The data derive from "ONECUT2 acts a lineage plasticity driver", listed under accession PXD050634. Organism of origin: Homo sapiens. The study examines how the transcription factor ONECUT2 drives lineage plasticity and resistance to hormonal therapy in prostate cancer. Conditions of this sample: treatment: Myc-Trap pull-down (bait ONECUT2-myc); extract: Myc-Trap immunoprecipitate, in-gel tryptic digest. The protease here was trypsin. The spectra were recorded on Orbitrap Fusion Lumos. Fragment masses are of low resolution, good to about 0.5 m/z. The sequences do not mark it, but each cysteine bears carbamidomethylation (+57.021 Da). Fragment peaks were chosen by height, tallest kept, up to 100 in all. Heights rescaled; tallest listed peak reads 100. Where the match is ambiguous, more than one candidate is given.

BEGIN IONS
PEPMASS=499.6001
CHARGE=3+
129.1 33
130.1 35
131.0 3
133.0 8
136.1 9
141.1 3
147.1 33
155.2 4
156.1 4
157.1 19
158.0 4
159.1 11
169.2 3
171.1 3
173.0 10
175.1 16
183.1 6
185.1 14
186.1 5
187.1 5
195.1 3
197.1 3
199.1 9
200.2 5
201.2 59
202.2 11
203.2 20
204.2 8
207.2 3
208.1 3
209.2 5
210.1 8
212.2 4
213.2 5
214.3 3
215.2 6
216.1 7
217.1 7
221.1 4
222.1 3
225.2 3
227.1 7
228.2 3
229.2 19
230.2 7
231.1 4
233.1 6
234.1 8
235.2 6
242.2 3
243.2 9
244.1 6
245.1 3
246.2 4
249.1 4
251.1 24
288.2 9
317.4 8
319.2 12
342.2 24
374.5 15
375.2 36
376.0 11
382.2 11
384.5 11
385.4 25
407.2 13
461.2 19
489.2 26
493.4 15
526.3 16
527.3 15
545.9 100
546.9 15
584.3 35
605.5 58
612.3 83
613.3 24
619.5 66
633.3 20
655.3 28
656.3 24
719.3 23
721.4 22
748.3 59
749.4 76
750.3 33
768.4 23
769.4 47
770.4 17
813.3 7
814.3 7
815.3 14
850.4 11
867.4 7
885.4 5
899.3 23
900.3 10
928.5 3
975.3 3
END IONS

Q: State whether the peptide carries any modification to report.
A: Nope.

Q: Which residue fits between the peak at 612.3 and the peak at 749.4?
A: That is a gap of 137.1, so it matches histidine (H) (residue mass 137.1).

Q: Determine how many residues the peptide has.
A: Its length is 13 residues.

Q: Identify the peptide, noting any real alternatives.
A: RPTSGLHPEDFIK
Confidence: very strong

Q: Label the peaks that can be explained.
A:
mz,ion
129.1,a(1) or y(1)-H2O
147.1,y(1)
242.2,y(2)-H2O
243.2,y(2)-NH3
375.2,b(7)++ or y(6)++
407.2,y(3)
545.9,b(10)++
612.3,b(6)
613.3,b(6) isotope
619.5,b(11)++
633.3,y(5)-H2O
748.3,y(6)
749.4,b(7)
750.3,b(7) isotope
885.4,y(7)
975.3,b(9)